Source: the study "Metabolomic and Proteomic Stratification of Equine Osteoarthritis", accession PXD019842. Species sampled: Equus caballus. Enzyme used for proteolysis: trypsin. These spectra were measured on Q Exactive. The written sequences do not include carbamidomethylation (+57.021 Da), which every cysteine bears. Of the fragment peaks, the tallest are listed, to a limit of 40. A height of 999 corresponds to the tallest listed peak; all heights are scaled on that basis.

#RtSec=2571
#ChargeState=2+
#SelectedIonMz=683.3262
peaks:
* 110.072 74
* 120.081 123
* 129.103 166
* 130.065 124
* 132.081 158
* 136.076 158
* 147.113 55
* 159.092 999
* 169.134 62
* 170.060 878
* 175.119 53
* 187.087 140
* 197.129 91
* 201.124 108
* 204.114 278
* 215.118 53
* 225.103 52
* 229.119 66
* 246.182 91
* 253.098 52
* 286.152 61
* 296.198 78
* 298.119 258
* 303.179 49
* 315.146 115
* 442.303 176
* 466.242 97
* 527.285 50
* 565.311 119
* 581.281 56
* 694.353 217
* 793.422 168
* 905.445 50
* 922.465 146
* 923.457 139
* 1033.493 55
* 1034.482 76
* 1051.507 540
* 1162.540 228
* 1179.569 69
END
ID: WQEEVEVYRQ
Estimated probability: 0.99
PTMs: none
Elemental formula: C61H88N16O20
Monoisotopic mass: 1364.6361 Da
Error: +1.3 ppm
Intensity explained: 56%
Backbone bonds with an ion: 8 of 9
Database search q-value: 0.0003
From protein: Apolipoprotein A-I (APOA1, A0A9L0RR06)
Residues: 131-140
Taxon: Equus caballus
Measured neutral mass: 1364.638 Da
Peptide ends: one end was not made by the enzyme
Order taken from the database: R9-Q10
Explained peaks:
mz,ion
303.179,y2
466.242,y3
565.311,y4
694.353,y5
793.422,y6
922.465,y7
1051.507,y8
1179.569,y9
315.146,b2
286.152,y2-NH3
905.445,y7-NH3
1033.493,y8-H2O
1034.482,y8-NH3
1162.540,y9-NH3
581.281,y9-H2O++
298.119,b2-NH3
201.124,int EV-CO
229.119,int EV
136.076,imm. Y
159.092,imm. W